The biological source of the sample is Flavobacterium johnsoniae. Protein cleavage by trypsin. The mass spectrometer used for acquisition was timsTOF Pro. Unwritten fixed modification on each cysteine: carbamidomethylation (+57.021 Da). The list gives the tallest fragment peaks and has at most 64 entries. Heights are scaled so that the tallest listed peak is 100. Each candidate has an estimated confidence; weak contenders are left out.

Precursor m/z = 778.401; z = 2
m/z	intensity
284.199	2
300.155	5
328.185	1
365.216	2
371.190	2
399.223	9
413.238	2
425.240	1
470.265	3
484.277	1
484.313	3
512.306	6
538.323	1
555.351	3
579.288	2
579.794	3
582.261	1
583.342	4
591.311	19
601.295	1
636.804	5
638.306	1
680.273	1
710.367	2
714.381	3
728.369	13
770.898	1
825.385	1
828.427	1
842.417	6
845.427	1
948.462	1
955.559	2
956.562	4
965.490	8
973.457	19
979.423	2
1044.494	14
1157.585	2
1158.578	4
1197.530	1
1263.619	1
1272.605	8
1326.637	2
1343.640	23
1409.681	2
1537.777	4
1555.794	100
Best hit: VLADLAMNHPEAFK (high)
Modified residues: none
Molecular formula: C70H110N18O20S
Calculated mass: 1554.7864 Da
From protein: Large ribosomal subunit protein bL20 (rplT, A5FP04)
Observed mass: 1554.787 Da
Residues the ladder does not order: V1-L2, P10-E11, A12-F13
Peak identities: 365.216 (y3), 591.311 (y5), 728.369 (y6), 842.417 (y7), 973.457 (y8), 1044.494 (y9), 1157.585 (y10), 579.288 (y10²⁺), 1272.605 (y11), 636.804 (y11²⁺), 1343.640 (y12), 284.199 (b3), 399.223 (b4), 512.306 (b5), 583.342 (b6), 714.381 (b7), 828.427 (b8), 965.490 (b9), 1409.681 (b13), 710.367 (y6-H2O), 825.385 (y7-NH3), 1326.637 (y12-NH3), 948.462 (b9-NH3), 484.313 (a5), 555.351 (a6), 1555.794 (prec), 300.155 (LAD internal), 371.190 (ADLA internal), 413.238 (LADL internal), 579.794 (y10²⁺ 13C)